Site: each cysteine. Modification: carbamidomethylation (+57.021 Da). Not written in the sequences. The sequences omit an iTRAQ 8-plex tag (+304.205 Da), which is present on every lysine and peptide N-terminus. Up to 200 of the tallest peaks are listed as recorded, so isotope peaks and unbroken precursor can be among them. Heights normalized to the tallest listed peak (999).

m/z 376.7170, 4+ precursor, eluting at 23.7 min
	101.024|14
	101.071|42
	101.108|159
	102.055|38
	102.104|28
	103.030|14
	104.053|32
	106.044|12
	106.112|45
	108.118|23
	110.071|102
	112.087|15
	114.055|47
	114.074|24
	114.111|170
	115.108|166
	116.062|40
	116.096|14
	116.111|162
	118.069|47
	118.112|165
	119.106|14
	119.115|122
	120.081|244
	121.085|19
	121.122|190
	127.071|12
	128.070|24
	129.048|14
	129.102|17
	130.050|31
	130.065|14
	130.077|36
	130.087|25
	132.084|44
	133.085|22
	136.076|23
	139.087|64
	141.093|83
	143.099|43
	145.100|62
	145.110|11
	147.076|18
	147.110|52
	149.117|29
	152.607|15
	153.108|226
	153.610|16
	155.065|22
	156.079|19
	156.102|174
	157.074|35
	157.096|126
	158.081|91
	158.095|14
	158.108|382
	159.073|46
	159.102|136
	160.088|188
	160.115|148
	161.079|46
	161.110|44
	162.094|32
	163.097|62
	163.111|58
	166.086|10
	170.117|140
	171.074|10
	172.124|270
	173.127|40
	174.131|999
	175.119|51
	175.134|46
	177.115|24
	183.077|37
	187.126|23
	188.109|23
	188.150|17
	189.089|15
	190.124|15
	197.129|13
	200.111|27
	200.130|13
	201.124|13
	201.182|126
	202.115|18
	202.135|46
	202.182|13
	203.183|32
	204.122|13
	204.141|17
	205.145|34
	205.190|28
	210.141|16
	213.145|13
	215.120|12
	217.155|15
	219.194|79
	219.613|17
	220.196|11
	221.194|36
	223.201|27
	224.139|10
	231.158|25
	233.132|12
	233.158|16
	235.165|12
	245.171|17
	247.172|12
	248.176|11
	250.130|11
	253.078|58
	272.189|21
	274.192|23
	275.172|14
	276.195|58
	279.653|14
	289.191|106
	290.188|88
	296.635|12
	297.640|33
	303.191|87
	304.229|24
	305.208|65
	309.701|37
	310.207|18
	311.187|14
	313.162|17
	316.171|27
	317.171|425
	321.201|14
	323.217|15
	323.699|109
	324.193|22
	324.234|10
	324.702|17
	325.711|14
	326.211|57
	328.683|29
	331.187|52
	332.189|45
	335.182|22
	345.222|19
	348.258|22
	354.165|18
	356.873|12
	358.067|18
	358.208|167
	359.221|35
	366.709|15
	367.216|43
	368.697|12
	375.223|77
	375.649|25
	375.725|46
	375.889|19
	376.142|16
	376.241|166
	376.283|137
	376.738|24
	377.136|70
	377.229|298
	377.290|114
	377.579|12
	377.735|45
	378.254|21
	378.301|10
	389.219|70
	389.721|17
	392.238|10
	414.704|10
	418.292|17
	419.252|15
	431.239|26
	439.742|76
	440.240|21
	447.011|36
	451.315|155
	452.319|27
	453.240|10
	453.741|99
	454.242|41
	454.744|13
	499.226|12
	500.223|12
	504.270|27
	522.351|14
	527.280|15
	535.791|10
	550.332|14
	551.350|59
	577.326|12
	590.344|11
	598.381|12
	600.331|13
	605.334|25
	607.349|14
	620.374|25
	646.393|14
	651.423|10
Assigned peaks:
451.315  y1+
598.381  y2+
231.158  b1++
646.393  b3+
323.699  b3++
389.219  b4++
453.741  b5++
527.280  b6++
101.071  Imm-Q
102.055  Imm-E
104.053  Imm-M
112.087  Imm-R-NH3
114.111  reporter ion
115.108  reporter ion
116.111  reporter ion
118.112  reporter ion
119.106  reporter ion
119.115  reporter ion
121.122  reporter ion
389.721  b4++ isotope
452.319  y1+ isotope
454.242  b5++ isotope
454.744  b5++ 2nd isotope
Peptide call: RGQMEFK 90%
Formula: C52[13C]14H110N18[15N]2O17S | Calculated monoisotopic mass: 1502.8489 Da | Mass error: -6.6 ppm | Matched intensity: 16% | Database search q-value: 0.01 | Precursor neutral mass: 1502.839 Da | Residues whose order the peaks leave open: G2-Q3

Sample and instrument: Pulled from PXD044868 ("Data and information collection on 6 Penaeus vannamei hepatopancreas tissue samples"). Sample from Penaeus vannamei. The proteins underwent trypsin digestion. Data were collected on Q Exactive HF.